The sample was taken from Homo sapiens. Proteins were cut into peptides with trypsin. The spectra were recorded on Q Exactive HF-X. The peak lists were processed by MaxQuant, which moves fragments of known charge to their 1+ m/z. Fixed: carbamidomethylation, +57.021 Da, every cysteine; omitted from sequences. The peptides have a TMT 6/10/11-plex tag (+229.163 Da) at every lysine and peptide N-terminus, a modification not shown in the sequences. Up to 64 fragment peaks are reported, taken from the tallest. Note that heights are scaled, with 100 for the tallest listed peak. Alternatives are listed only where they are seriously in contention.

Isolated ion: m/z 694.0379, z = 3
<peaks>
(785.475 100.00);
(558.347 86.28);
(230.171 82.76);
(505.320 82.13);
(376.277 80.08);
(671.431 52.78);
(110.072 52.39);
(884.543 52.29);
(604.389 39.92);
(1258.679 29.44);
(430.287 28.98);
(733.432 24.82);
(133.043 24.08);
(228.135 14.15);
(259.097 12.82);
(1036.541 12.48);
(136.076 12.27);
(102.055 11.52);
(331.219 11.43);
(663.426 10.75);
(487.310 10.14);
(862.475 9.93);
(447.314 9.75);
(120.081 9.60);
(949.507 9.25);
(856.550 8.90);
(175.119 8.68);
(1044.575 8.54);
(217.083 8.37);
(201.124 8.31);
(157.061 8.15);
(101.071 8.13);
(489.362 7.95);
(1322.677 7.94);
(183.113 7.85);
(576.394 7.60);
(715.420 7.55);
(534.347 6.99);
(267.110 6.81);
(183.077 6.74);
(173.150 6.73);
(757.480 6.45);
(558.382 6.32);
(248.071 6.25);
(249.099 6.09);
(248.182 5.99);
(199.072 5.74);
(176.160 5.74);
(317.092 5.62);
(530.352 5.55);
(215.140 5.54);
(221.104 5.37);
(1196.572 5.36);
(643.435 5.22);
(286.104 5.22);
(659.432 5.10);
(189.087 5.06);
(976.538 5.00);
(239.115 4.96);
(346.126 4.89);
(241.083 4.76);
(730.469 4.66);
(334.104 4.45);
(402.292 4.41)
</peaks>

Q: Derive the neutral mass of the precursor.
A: 2079.092 Da, the result of (m/z minus 1.00728) times 3.

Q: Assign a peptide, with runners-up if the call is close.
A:
#1 TVQLNVCSSEEVEK (0.99)

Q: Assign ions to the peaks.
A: 101.07 (Imm-Q), 102.06 (Imm-E), 133.04 (Imm-C(cam)), 189.09 (internal SE-28), 199.07 (internal SE-18), 217.08 (internal SE), 228.14 (internal VQ), 230.17 (whole tag), 248.07 (internal CS), 331.22 (b1), 346.13 (internal SEE), 376.28 (y1), 402.29 (a2), 430.29 (b2), 487.31 (y2-18), 505.32 (y2), 530.35 (a3), 558.35 (b3), 604.39 (y3), 643.44 (a4), 671.43 (b4), 715.42 (y4-18), 733.43 (y4), 757.48 (a5), 785.48 (b5), 856.55 (a6), 862.48 (y5), 884.54 (b6), 949.51 (y6), 1036.54 (y7), 1044.58 (b7), 1196.57 (y8)

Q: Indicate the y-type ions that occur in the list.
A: y1, y2, y3, y4, y5, y6, y7 and y8.

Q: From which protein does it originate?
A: D-beta-hydroxybutyrate dehydrogenase, mitochondrial (BDH1, Q02338), residues 109 to 122.

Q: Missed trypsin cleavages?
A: Zero.